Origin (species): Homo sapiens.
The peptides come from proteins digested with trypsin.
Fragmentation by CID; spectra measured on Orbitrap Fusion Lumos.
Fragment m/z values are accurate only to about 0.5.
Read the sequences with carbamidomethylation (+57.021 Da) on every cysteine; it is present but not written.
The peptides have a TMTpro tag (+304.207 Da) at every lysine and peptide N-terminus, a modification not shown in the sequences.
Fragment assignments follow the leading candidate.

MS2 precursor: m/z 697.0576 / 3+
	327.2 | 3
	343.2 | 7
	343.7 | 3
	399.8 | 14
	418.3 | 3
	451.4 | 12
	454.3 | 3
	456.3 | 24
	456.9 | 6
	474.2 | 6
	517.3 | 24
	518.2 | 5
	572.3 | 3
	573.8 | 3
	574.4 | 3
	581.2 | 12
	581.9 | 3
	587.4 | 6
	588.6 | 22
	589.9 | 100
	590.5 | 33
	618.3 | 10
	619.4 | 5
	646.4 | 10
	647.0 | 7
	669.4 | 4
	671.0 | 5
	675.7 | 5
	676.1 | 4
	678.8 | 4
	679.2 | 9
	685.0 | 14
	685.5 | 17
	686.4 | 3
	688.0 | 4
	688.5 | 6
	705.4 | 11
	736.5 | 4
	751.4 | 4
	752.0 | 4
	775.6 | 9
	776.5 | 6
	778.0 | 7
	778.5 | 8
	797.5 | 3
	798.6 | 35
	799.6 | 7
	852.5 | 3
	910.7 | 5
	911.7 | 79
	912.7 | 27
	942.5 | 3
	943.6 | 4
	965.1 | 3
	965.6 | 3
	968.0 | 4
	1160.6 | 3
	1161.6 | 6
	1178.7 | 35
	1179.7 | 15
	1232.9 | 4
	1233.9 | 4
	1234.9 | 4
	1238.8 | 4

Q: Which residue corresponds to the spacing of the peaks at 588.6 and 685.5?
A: Peak-to-peak difference 96.9; matches proline (P), residue mass 97.1.

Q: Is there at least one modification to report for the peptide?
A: The answer is no.

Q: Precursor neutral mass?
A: Subtract 1.00728 from the m/z and multiply the result by 3: 2088.151 Da.

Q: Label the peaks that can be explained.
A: 517.3 is y5; 618.3 is y6 +T; 705.4 is y7 +S; 852.5 is y8 +F; 1178.7 is y11 +PDN; 589.9 is y11²⁺; 646.4 is y12²⁺ +L; 751.4 is y14²⁺ +PI; 588.6 is b3 +VLA; 685.5 is b4 +P; 798.6 is b5 +I; 399.8 is b5²⁺; 911.7 is b6 +L; 456.3 is b6²⁺; 736.5 is b11²⁺; 1160.6 is y11-H2O; 518.2 is y5+i; 686.4 is b4+i; 799.6 is b5+i; 912.7 is b6+i; 1179.7 is y11+i

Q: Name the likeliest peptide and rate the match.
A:
  VLAPILPDNFSTPTGSR	very strong, 99%